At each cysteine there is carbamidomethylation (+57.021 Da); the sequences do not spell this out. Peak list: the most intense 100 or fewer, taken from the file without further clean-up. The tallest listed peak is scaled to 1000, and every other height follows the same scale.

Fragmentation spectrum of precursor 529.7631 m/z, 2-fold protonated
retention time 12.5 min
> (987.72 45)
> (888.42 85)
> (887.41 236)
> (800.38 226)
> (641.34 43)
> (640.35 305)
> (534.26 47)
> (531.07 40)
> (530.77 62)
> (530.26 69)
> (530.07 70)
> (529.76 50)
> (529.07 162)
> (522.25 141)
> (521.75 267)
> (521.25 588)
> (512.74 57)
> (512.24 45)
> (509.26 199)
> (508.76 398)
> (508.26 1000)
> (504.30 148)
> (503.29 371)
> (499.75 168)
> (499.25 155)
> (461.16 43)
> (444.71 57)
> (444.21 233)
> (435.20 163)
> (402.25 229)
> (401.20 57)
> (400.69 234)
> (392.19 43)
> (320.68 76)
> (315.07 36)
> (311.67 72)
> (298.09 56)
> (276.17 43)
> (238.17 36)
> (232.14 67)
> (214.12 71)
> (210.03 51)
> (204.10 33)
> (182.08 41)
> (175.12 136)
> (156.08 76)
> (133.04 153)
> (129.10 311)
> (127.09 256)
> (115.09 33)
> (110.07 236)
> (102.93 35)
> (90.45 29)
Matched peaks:
175.12 y1 +R
232.14 y2 +G
402.25 y4 +AV
503.29 y5 +T
640.35 y6 +H
320.68 y6^2+
800.38 y7 +C
400.69 y7^2+
887.41 y8 +S
444.21 y8^2+
311.67 y6-18^2+
392.19 y7-17^2+
435.20 y8-18^2+
521.25 prec-17^2+
529.76 prec^2+
298.09 int(CH)
110.07 immonium H
133.04 immonium C(cam)
401.20 y7^2+ iso1
444.71 y8^2+ iso1
504.30 y5 iso1
521.75 prec-17^2+ iso1
522.25 prec-17^2+ iso2
First choice: [Carbamyl]-KSCHTAVGR
Confidence: 99%
Modifications: carbamylation on the N-terminus
Chemical formula: C41H71N17O14S
Intensity explained: 53%
Organism: Homo sapiens
Precursor neutral mass: 1057.512 Da
Order not shown by the fragments: A6-V7

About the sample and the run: Material from Homo sapiens was analysed. Digestion of the proteins employed trypsin. Fragmentation type: HCD.